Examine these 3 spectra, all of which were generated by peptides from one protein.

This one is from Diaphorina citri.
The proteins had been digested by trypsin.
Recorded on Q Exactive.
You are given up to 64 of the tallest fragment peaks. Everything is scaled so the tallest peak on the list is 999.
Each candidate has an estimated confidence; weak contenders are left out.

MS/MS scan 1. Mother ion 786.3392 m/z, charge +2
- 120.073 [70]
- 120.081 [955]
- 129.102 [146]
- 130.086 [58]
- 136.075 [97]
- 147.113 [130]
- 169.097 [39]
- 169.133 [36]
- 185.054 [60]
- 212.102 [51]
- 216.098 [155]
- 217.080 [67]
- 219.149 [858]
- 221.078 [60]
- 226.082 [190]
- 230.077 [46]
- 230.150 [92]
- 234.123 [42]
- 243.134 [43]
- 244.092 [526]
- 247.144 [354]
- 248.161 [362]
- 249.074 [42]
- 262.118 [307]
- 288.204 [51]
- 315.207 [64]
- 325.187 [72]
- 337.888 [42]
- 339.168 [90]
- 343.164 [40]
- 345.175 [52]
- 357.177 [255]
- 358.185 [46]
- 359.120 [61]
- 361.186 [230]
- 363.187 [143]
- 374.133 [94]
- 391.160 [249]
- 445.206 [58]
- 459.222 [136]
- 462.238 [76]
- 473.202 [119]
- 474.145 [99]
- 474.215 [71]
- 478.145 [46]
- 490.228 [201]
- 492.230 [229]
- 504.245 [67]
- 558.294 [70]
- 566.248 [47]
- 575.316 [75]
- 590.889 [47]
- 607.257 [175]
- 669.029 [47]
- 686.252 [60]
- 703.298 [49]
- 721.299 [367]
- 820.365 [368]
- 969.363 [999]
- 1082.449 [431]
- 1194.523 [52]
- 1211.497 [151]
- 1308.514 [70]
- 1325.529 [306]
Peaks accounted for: 147.113 y1; 248.161 y2; 363.187 y3; 492.230 y4; 607.257 y5; 721.299 y6; 820.365 y7; 969.363 y8; 1082.449 y9; 1211.497 y10; 1325.529 y11; 247.144 b2; 361.186 b3; 490.228 b4; 129.102 y1-H2O; 130.086 y1-NH3; 230.150 y2-H2O; 345.175 y3-H2O; 474.215 y4-H2O; 1308.514 y11-NH3; 473.202 b4-NH3; 219.149 a2; 216.098 NE-CO internal; 217.080 DT internal; 221.078 C(mmts)V-CO internal; 226.082 NE-H2O internal; 230.077 ND internal; 234.123 FN-CO internal; 243.134 EL internal; 244.092 NE internal; 249.074 C(mmts)V internal; 262.118 FN internal; 339.168 NEL-H2O internal; 357.177 NEL internal; 359.120 NDE internal; 391.160 FNE internal; 474.145 NDED internal; 478.145 C(mmts)VND internal; 504.245 FNEL internal; 120.081 Imm-F
Best candidate: VFNELC(mmts)VNDEDTK (0.99)

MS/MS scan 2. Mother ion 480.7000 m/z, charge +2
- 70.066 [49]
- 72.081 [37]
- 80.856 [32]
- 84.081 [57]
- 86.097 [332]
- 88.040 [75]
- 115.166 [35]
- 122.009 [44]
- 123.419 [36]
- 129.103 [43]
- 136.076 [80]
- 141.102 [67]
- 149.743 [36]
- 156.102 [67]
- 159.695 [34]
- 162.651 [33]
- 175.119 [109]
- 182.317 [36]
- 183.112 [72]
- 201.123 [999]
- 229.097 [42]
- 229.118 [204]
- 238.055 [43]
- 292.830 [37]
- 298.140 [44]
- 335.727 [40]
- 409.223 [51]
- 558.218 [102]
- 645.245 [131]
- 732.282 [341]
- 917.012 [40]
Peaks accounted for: 175.119 y1; 409.223 y3; 558.218 y4; 645.245 y5; 732.282 y6; 229.118 b2; 298.140 b3-H2O; 88.040 a1; 201.123 a2; 86.097 Imm-L/I; 136.076 Imm-Y
Best candidate: DLSSC(mmts)AYR (0.99)

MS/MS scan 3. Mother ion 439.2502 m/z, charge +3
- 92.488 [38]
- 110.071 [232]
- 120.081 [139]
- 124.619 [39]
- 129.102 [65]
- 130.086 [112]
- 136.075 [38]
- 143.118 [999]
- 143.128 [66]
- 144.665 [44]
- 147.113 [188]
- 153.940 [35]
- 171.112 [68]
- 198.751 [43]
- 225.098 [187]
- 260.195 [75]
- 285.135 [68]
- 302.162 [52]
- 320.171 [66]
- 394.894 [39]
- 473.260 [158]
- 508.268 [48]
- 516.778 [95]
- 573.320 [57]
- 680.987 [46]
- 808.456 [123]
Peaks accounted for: 147.113 y1; 260.195 y2; 808.456 y7; 473.260 y8^2; 516.778 y9^2; 573.320 y10^2; 171.112 b2; 129.102 y1-H2O; 130.086 y1-NH3; 508.268 y9-NH3^2; 143.118 a2; 225.098 SH internal; 285.135 HF internal; 110.071 Imm-H; 120.081 Imm-F
Best candidate: GIISHFQSSVLK (0.99)

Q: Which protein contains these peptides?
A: Apolipophorins (LOC103518760, A0A3Q0JGS1).

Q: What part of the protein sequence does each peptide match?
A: VFNELCVNDEDTK (99-111), GIISHFQSSVLK (119-130), DLSSCAYR (166-173).

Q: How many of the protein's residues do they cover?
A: They cover 9% of the protein, 33 of its 367 residues.